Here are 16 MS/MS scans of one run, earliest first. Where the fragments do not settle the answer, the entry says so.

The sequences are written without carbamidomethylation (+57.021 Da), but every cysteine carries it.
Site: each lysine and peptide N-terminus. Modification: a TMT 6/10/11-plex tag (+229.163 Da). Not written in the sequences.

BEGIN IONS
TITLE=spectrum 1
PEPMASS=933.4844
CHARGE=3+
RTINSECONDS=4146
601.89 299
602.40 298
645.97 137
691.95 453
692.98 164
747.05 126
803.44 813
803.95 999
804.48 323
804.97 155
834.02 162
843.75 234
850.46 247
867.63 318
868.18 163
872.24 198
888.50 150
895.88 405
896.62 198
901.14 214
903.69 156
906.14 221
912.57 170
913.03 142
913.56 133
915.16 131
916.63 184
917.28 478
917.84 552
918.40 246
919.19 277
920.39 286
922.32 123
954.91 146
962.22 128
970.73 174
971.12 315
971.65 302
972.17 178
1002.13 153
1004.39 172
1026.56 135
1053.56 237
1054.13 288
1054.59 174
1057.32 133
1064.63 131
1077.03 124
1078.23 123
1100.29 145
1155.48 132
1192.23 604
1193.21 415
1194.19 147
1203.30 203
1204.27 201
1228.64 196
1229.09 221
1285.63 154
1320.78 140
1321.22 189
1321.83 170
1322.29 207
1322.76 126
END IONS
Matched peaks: 803.95 -> y13^2 | 1026.56 -> y17^2 | 1077.03 -> y18^2 +T | 1228.64 -> y21^2 +FGV | 1054.13 -> b16^2
Possible peptides:
1) LFGVTSWGDGCGEPGKPGVYTR (40%)
Neutral mass: 2797.431 Da

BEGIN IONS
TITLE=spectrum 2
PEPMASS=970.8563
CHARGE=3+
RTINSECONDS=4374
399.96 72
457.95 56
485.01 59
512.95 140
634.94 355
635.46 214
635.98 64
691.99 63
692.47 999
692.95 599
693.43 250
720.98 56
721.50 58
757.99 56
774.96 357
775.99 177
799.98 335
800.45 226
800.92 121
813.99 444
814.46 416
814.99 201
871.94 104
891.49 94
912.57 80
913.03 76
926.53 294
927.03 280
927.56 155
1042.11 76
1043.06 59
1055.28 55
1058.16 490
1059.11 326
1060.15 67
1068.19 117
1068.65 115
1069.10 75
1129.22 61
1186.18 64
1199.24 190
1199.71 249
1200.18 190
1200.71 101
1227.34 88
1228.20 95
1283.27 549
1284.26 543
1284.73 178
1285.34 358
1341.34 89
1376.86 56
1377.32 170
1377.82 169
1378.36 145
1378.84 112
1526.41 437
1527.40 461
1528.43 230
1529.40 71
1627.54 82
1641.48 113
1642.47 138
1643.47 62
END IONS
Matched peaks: 457.95 -> y4 | 774.96 -> y7 +P[Oxidation]GF | 1058.16 -> y10 +P[Oxidation]GL | 1129.22 -> y11 +A | 1186.18 -> y12 +G | 1526.41 -> y15 +GWP | 1641.48 -> y16 +D | 1199.71 -> y22^2 | 799.98 -> y22^3 | 1284.73 -> y24^2 +GL | 399.96 -> b2 +IG | 512.95 -> b3 +L | 634.94 -> b9^2 | 692.47 -> b10^2 +D | 720.98 -> b11^2 +G | 1627.54 -> b12 +W | 813.99 -> b12^2 | 891.49 -> b14^2 +PG | 926.53 -> b15^2 +A | 1068.19 -> b18^2 +P[Oxidation]GL | 1227.34 -> b21^2 +P[Oxidation]GF | 757.99 -> y7-NH3 | 485.01 -> a3 | 1283.27 -> y13 or b22^2 | 775.99 -> y7 13C | 1059.11 -> y10 13C | 1527.40 -> y15 13C | 1642.47 -> y16 13C
Possible peptides:
1) IGLP[Oxidation]GGKGDDGWPGAP[Oxidation]GLP[Oxidation]GFP[Oxidation]GLR (70%)
Neutral mass: 2909.547 Da

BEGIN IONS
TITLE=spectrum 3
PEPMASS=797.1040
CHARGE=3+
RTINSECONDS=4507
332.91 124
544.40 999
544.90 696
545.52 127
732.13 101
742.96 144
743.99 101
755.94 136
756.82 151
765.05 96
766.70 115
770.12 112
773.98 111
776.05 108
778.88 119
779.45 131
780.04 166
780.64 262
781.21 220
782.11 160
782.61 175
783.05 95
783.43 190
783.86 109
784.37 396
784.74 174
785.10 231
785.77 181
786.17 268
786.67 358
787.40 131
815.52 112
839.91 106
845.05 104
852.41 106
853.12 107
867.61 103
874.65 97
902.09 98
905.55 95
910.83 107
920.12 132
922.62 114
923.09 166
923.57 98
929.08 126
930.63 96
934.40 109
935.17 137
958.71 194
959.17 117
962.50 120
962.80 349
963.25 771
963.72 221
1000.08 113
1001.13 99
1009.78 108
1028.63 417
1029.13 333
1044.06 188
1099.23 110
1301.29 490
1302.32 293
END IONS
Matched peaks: 923.09 -> b12^2 | 1029.13 -> b14^2 +PD | 962.80 -> b13-H2O^2
Possible peptides:
1) TELVAWAVSN[Deamidated]WKPDSAR (90%)
Calculated monoisotopic mass: 2388.2843 Da; Cleavages seen: 2 of 16; Neutral mass: 2388.290 Da

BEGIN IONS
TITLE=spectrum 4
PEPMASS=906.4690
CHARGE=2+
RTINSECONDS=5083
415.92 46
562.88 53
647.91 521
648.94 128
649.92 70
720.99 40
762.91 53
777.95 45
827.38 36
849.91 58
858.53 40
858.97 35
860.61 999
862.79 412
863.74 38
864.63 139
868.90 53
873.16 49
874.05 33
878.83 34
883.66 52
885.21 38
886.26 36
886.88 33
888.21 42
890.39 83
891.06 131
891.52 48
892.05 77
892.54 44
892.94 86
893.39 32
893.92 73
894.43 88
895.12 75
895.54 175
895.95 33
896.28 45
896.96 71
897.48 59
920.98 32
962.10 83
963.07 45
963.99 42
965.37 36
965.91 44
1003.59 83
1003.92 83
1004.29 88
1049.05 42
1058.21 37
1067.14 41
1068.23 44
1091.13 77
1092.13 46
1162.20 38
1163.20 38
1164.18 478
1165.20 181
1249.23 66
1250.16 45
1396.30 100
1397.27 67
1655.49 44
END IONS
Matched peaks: 647.91 -> y5 | 762.91 -> y6 +N[Deamidated] | 920.98 -> y8 +AS | 1091.13 -> y10 +GL | 1162.20 -> y11 +A | 1249.23 -> y12 +S | 1396.30 -> y13 +F | 415.92 -> b1 +W | 562.88 -> b2 +F | 720.99 -> b4 +SA | 777.95 -> b5 +G | 891.06 -> b6 +L | 962.10 -> b7 +A | 1164.18 -> b9 +SN[Deamidated] | 873.16 -> b6-H2O | 648.94 -> y5 13C | 963.07 -> b7 13C | 1092.13 -> y10 13C | 1165.20 -> b9 13C | 1250.16 -> y12 13C | 1397.27 -> y13 13C
Possible peptides:
1) WFSAGLASN[Deamidated]SSWLR (85%)
Calculated monoisotopic mass: 1810.9205 Da; Cleavages seen: 9 of 13; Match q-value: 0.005; Neutral mass: 1810.923 Da

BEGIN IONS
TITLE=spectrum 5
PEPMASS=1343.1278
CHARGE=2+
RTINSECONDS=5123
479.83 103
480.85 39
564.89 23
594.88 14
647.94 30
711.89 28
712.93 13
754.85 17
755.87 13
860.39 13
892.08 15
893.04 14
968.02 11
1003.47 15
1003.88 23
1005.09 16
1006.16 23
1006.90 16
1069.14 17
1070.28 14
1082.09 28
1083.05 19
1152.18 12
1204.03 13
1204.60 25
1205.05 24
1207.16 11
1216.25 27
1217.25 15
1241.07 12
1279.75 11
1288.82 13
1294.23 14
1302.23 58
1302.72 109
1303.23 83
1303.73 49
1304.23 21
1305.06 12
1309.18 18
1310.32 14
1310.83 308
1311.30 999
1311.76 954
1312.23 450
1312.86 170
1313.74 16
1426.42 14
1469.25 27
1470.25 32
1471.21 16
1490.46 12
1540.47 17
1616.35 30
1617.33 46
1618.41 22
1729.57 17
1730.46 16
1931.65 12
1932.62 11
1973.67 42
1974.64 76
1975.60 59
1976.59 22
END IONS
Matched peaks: 479.83 -> y4 | 1082.09 -> y9 | 1469.25 -> y12 +CNI | 1616.35 -> y13 +F | 1973.67 -> y16 +PFL | 564.89 -> b3 +FST | 711.89 -> b4 +M[Oxidation] | 1216.25 -> b8 | 480.85 -> y4 13C | 712.93 -> b4 13C | 1083.05 -> y9 13C | 1217.25 -> b8 13C
Possible peptides:
1) FSTM[Oxidation]PFLFCNINNVCN[Deamidated]FASR (40%)
2) FSTM[Oxidation]PFLFCNINN[Deamidated]VCNFASR (25%)
3) FSTM[Oxidation]PFLFCNIN[Deamidated]NVCNFASR (10%)
Neutral mass: 2684.241 Da

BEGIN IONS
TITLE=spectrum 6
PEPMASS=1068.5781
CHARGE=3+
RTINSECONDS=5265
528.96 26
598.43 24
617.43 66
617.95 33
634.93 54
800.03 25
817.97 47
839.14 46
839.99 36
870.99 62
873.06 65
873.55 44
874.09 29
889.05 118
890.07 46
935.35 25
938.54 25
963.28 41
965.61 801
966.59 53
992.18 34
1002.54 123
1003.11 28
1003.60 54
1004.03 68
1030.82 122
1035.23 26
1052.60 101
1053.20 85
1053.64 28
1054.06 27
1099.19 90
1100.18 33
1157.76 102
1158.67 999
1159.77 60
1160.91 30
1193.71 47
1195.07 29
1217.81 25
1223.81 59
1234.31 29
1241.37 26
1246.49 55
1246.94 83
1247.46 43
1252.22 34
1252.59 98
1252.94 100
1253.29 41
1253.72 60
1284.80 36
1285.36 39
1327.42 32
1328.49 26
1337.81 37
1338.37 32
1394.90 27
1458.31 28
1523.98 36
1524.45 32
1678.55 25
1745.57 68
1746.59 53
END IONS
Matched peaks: 634.93 -> y5 | 992.18 -> y6 +K | 1234.31 -> y8 +EI | 1745.57 -> y13 | 873.06 -> y13^2 | 1052.60 -> y16^2 +PMM | 1157.76 -> y18^2 +PL | 1337.81 -> y22^2 | 528.96 -> b2 +WL | 817.97 -> b5 +STT | 889.05 -> b6 +A | 1099.19 -> b8 +PL | 1327.42 -> b10 +PM | 1458.31 -> b11 +M | 1284.80 -> b19^2 | 800.03 -> b5-H2O | 890.07 -> b6 13C | 1100.18 -> b8 13C | 1328.49 -> b10 13C | 1746.59 -> y13 13C
Possible peptides:
1) WLSTTAPLPMMPVAEDEIKPYISR (80%)
Neutral mass: 3202.712 Da

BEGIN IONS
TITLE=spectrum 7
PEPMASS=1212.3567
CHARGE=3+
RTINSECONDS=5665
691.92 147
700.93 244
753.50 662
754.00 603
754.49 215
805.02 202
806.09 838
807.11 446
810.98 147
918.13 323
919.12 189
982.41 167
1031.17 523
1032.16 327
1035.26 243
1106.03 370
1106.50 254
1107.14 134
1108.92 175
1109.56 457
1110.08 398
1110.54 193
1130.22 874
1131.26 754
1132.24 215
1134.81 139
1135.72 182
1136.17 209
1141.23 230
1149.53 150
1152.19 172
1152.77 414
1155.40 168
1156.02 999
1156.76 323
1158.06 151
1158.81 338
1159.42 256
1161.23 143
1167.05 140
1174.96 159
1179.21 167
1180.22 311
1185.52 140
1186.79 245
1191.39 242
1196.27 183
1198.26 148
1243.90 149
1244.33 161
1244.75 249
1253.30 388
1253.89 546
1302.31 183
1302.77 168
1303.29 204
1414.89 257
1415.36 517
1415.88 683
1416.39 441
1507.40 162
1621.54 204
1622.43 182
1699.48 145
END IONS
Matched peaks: no ion series assigned
Possible peptides: not identified
Neutral mass: 3634.048 Da

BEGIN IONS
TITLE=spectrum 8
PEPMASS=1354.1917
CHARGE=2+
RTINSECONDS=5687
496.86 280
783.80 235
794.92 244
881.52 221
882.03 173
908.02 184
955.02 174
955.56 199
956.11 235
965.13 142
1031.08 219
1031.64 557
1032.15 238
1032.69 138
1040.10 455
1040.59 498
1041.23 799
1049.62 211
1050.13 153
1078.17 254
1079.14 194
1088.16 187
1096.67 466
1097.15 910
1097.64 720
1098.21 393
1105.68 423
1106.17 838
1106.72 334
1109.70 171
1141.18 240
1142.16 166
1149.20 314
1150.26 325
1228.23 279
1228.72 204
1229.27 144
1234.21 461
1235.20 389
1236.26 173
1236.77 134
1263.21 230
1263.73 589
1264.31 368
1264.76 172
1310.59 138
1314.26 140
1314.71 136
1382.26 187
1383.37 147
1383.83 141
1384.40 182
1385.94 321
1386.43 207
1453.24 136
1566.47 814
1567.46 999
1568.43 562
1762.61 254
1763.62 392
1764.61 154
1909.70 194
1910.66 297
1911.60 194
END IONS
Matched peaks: 496.86 -> y4 | 1141.18 -> y10 | 794.92 -> b5 | 908.02 -> b6 +L | 965.13 -> b7 +G | 1078.17 -> b8 +L | 1149.20 -> b9 +A | 1453.24 -> b12 +GSC | 1566.47 -> b13 +L | 783.80 -> b13^2 | 1762.61 -> b15 +PV | 1909.70 -> b16 +F | 1079.14 -> b8 13C | 1142.16 -> y10 13C
Possible peptides:
1) AHNQDLGLAGSCLPVFSTLPFAY (99%)
Calculated monoisotopic mass: 2706.3679 Da; Cleavages seen: 10 of 22; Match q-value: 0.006; Neutral mass: 2706.369 Da; Specificity: one end was not made by the enzyme

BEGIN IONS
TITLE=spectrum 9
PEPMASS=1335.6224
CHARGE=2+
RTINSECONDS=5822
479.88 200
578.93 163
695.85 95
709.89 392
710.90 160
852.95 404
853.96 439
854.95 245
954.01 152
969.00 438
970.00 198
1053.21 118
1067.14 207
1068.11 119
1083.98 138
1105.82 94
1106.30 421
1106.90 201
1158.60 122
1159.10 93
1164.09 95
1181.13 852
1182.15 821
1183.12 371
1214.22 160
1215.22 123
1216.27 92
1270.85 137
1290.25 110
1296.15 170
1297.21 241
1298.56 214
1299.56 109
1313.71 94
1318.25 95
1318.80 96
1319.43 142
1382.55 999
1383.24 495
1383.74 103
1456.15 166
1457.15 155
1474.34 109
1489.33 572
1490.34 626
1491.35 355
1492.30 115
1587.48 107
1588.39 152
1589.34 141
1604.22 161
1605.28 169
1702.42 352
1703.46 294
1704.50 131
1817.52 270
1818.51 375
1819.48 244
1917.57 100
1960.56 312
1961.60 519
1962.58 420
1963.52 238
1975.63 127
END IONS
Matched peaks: 479.88 -> y4 | 852.95 -> y7 +VCN | 1181.13 -> y10 +VND | 1296.15 -> y11 +N[Deamidated] | 1456.15 -> y12 +C | 1960.56 -> y16 | 578.93 -> b3 +FTT | 709.89 -> b4 +M | 954.01 -> b6 +PF | 1067.14 -> b7 +L | 1214.22 -> b8 +F | 1489.33 -> b10 +CN[Deamidated] | 1588.39 -> b11 +V | 1702.42 -> b12 +N | 1817.52 -> b13 +D | 1164.09 -> y10-NH3 | 710.90 -> b4 13C | 1068.11 -> b7 13C | 1215.22 -> b8 13C | 1457.15 -> y12 13C | 1490.34 -> b10 13C | 1589.34 -> b11 13C | 1703.46 -> b12 13C | 1818.51 -> b13 13C
Possible peptides:
1) FTTMPFLFCN[Deamidated]VNDVCNFASR (90%)
2) FTTMPFLFCNVN[Deamidated]DVCNFASR (5%)
Calculated monoisotopic mass: 2669.2279 Da; Cleavages seen: 11 of 19; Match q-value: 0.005; Neutral mass: 2669.230 Da

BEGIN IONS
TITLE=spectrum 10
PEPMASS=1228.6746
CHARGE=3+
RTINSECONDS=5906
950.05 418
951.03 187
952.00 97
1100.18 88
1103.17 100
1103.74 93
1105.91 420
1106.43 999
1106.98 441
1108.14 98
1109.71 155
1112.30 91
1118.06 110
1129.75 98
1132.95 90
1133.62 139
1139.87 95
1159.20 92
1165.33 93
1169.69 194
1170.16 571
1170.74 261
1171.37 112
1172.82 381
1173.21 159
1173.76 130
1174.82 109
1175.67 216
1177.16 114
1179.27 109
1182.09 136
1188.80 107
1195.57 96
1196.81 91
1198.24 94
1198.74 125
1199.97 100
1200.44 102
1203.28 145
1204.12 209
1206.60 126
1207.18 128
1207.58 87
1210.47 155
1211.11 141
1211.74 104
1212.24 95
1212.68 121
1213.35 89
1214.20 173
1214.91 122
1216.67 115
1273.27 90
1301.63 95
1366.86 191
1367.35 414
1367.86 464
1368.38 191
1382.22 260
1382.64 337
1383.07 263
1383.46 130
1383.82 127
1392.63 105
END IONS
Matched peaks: 1367.35 -> y20^2
Possible peptides:
1) AVTGYNDPETGNIISLFQAMNKELIEK at M+1 (30%)
Neutral mass: 3683.002 Da (M+1 peak)

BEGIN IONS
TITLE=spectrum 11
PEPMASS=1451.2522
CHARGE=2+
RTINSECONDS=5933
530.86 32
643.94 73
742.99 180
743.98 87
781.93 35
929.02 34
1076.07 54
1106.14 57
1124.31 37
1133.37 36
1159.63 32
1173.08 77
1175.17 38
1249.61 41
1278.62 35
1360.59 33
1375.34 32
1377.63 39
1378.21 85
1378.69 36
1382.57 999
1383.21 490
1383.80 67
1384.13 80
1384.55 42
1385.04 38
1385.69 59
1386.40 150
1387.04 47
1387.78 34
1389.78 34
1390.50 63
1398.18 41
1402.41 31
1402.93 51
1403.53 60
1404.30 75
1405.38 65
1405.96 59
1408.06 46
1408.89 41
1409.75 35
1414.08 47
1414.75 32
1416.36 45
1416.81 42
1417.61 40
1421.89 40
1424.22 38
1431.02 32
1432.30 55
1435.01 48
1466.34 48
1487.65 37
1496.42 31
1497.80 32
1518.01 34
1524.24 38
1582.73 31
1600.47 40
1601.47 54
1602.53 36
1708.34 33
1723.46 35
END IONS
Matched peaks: 781.93 -> y5 | 929.02 -> y6 +F | 1076.07 -> y7 +F | 1175.17 -> y8 +V | 1390.50 -> y10 +QS | 1600.47 -> y12 +PI | 643.94 -> b3 +DWL | 742.99 -> b4 +V | 743.98 -> b4 13C
Possible peptides:
1) DWLVPATCEPIQSVFFFSGDK (70%)
Neutral mass: 2900.490 Da

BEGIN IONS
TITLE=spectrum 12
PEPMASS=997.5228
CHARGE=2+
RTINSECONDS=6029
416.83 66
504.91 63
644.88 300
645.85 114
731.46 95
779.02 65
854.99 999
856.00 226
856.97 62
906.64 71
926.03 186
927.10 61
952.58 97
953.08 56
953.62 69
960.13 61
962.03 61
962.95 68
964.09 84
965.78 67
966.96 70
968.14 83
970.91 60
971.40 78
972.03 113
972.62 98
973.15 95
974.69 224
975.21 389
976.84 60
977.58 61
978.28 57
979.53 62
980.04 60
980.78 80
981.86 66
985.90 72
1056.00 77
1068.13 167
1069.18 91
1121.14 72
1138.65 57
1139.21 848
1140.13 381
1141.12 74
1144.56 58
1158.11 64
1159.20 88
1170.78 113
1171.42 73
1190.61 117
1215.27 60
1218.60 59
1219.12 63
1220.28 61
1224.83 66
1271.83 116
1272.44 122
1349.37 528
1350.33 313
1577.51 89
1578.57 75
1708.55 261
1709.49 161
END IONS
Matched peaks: no ion series assigned
Possible peptides: no peptide assigned
Neutral mass: 1993.031 Da

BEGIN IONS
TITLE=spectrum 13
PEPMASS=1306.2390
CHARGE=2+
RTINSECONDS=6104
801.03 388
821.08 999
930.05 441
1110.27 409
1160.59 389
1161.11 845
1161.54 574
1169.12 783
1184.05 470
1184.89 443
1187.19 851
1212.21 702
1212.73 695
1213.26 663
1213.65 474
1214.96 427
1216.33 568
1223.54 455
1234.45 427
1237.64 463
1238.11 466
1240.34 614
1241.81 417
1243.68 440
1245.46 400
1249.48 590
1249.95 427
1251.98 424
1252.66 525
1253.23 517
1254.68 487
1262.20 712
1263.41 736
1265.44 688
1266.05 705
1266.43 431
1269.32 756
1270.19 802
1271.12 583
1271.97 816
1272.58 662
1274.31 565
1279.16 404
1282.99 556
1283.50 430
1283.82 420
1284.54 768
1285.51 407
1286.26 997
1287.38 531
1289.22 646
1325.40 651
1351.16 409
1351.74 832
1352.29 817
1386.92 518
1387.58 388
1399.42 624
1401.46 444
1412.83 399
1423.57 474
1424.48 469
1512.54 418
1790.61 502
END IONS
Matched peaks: no ion series assigned
Possible peptides: no confident match
Neutral mass: 2610.463 Da

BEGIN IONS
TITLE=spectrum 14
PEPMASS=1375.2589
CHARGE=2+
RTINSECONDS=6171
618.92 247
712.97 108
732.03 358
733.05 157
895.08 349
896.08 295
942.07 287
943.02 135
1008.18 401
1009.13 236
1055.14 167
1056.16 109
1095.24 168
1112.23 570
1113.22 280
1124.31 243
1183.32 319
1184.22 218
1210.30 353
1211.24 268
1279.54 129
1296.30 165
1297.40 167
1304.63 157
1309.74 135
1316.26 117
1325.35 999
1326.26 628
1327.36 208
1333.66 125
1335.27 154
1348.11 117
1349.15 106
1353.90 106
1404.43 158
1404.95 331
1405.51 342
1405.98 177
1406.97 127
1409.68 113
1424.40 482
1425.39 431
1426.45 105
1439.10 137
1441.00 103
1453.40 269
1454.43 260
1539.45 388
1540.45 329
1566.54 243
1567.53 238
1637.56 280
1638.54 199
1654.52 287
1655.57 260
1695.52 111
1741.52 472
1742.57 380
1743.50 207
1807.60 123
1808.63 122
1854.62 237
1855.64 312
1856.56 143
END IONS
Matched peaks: 712.97 -> y7 | 942.07 -> y10 +SAA | 1055.14 -> y11 +L | 1112.23 -> y12 +G | 1183.32 -> y13 +A | 1296.30 -> y14 +L | 1424.40 -> y15 +Q | 1539.45 -> y16 +N[Deamidated] | 1654.52 -> y17 +D | 1741.52 -> y18 +S | 1854.62 -> y19 +L | 618.92 -> b3 +LIY | 732.03 -> b4 +L | 895.08 -> b5 +Y | 1008.18 -> b6 +L | 1210.30 -> b8 +SD | 1325.35 -> b9 +N[Deamidated] | 1453.40 -> b10 +Q | 1566.54 -> b11 +L | 1637.56 -> b12 +A | 1807.60 -> b14 +GL | 1297.40 -> a9 | 1095.24 -> b7 or y12-NH3 | 733.05 -> b4 13C | 943.02 -> y10 13C | 1009.13 -> b6 13C | 1056.16 -> y11 13C | 1113.22 -> y12 13C | 1184.22 -> y13 13C | 1211.24 -> b8 13C | 1326.26 -> b9 13C | 1425.39 -> y15 13C | 1454.43 -> b10 13C | 1540.45 -> y16 13C | 1567.53 -> b11 13C | 1638.54 -> b12 13C | 1655.57 -> y17 13C | 1742.57 -> y18 13C | 1808.63 -> b14 13C | 1855.64 -> y19 13C
Possible peptides:
1) LIYLYLSDN[Deamidated]QLAGLSAAALEGAPR (95%)
Calculated monoisotopic mass: 2748.4901 Da; Cleavages seen: 13 of 23; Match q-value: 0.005; Neutral mass: 2748.503 Da

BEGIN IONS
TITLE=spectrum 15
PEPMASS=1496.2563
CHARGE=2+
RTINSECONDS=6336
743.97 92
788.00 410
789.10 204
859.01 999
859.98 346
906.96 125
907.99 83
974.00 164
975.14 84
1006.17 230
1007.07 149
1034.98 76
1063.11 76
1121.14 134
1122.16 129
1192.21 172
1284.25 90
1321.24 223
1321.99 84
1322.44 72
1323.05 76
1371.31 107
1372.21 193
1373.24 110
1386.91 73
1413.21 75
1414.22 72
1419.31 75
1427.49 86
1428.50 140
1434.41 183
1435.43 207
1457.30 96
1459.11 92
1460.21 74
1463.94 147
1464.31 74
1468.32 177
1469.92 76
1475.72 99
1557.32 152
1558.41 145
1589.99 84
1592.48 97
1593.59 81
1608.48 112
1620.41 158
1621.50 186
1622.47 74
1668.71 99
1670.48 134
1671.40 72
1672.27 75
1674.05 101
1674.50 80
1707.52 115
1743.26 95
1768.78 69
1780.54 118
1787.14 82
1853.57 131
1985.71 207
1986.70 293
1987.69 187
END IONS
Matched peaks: 788.00 -> y4 | 859.01 -> y5 +A | 1121.14 -> y7 +FN[Deamidated] | 1284.25 -> y8 +Y | 1371.31 -> y9 +S | 1557.32 -> y10 +W | 1670.48 -> y11 +L | 1985.71 -> y14 +GEE | 743.97 -> b5 | 1006.17 -> b7 +YV | 1063.11 -> b8 +G | 1192.21 -> b9 +E | 1321.24 -> b10 +E | 1434.41 -> b11 +L | 1620.41 -> b12 +W | 1707.52 -> b13 +S | 1853.57 -> b14-NH3 | 1592.48 -> a12 | 789.10 -> y4 13C | 859.98 -> y5 13C | 1007.07 -> b7 13C | 1558.41 -> y10 13C | 1621.50 -> b12 13C | 1671.40 -> y11 13C | 1986.70 -> y14 13C
Possible peptides:
1) MVAVNYVGEELWSYFN[Deamidated]APWEK (90%)
Calculated monoisotopic mass: 2990.4930 Da; Cleavages seen: 11 of 20; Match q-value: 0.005; Neutral mass: 2990.498 Da

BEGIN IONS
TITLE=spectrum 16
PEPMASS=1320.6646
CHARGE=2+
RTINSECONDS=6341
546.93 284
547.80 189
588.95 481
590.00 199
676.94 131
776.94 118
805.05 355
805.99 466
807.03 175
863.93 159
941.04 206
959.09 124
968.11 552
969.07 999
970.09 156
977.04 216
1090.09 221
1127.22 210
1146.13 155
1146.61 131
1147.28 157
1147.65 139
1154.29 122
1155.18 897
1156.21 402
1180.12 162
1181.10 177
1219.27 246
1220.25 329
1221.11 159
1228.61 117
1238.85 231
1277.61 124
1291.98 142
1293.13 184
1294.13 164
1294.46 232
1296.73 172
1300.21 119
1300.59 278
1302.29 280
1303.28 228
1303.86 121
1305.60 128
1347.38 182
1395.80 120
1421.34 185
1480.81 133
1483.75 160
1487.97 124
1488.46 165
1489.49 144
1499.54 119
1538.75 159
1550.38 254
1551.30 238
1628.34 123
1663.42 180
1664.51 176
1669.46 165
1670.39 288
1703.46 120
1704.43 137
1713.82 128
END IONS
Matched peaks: 546.93 -> y4 | 1180.12 -> y9 | 1293.13 -> y10 +L | 1421.34 -> y11 +Q | 1550.38 -> y12 +E | 1663.42 -> y13 +L | 588.95 -> b3 +MLN[Deamidated] | 776.94 -> b5 +TS | 977.04 -> b7 +SL | 1219.27 -> b9 +LE | 1347.38 -> b10 +Q | 1703.46 -> b13 +LNE | 959.09 -> b7-H2O | 590.00 -> b3 13C | 1294.13 -> y10 13C | 1551.30 -> y12 13C | 1664.51 -> y13 13C | 1704.43 -> b13 13C
Possible peptides:
1) MLN[Deamidated]TSSLLEQLNEQFN[Deamidated]WVSR (30%)
2) MLN[Deamidated]TSSLLEQLNEQ[Deamidated]FNWVSR (5%)
3) MLN[Deamidated]TSSLLEQLN[Deamidated]EQFNWVSR (5%)
Neutral mass: 2639.315 Da

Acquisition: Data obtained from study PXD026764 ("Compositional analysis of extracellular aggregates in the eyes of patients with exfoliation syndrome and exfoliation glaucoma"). organism=Homo sapiens. Lens capsule and aqueous humor from cataract surgery patients with exfoliation syndrome or exfoliation glaucoma were compared with cataract controls using TMT proteomics. The aim was to define the composition of exfoliation material and find biomarkers. The sample: material: lens capsule; fraction: 35% acetonitrile elution step. Enzyme: trypsin. Which instrument and fragmentation? Orbitrap Fusion and CID. Fragment m/z values are accurate only to about 0.5.